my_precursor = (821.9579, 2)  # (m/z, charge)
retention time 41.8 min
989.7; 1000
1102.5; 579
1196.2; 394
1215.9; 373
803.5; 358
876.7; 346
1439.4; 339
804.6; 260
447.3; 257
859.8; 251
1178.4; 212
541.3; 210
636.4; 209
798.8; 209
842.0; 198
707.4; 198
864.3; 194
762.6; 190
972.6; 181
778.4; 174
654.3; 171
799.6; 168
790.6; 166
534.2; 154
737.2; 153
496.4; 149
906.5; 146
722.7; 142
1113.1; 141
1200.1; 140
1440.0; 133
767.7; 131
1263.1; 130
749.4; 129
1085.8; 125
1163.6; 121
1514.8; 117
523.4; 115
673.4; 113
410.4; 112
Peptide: LGAGEILLNSIDKDGK (very high, 99%)
Mods: none | Theoretical neutral mass: 1641.8938 Da | Intensity explained: 48% | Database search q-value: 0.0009
Ions assigned: y9 (989.7); y10 (1102.5); y11 (1215.9); y8 (876.7); y4 (447.3); b6 (541.3); b7-H2O (636.4); y7 (762.6); y9-NH3 (972.6); b7 (654.3); y14++ (737.2); b14 (1440.0); b8 (767.7); b8-H2O (749.4); b6-H2O (523.4); b5-H2O (410.4)

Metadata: Sample conditions: organism: Thraustochytrium sp; strain: ATCC 26185; material: cells; treatment: NaCl 0 g/L. The proteins were cleaved with trypsin. Note that fragmentation was by CID. Fragments were measured at unit resolution, so match them within 0.5 m/z.